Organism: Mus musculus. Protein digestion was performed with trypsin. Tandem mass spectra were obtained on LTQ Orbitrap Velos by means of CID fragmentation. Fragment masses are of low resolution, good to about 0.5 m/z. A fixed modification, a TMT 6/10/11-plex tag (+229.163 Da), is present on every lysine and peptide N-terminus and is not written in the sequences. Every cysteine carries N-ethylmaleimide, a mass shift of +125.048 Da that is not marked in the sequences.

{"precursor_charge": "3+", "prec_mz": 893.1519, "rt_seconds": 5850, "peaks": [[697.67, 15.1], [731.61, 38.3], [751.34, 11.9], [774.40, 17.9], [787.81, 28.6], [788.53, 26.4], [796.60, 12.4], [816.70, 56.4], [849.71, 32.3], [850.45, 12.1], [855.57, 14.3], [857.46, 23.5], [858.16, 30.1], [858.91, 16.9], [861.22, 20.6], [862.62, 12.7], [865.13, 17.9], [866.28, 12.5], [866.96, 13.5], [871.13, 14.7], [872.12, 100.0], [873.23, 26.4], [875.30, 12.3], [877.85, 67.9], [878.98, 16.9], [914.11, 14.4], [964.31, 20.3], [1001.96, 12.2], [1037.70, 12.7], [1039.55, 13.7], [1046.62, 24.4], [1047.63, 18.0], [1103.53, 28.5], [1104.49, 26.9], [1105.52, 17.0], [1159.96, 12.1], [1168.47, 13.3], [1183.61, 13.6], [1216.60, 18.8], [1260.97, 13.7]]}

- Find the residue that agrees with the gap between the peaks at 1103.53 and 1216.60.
  Observed difference: 113.07. Matching residue: leucine or isoleucine (L/I). Residue mass: 113.08.

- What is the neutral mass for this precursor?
  2676.434 Da, the result of (m/z minus 1.00728) times 3.

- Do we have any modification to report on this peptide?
  Yes, it has oxidation on M16.

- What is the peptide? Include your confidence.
  * QLILVGDHCQLGPVVM[+15.9949]CK	99%

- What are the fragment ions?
  816.70 (b12++) | 731.61 (b10++) | 787.81 (b11++) | 1103.53 (y7) | 1046.62 (y6) | 964.31 (b15++) | 1216.60 (y8) | 865.13 (b13++) | 855.57 (y11++) | 1037.70 (b16++) | 796.60 (b5) | 850.45 (y4) | 751.34 (y3)

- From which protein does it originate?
  Regulator of nonsense transcripts 1 (Upf1, Q9EPU0), residues 662 to 679.

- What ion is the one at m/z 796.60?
  At m/z 796.60: b5, corresponding to the first 5 residues (QLILV), charge 1+.

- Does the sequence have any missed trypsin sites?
  There are none.

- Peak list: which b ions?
  b5, b10, b11, b12, b13, b15 and b16.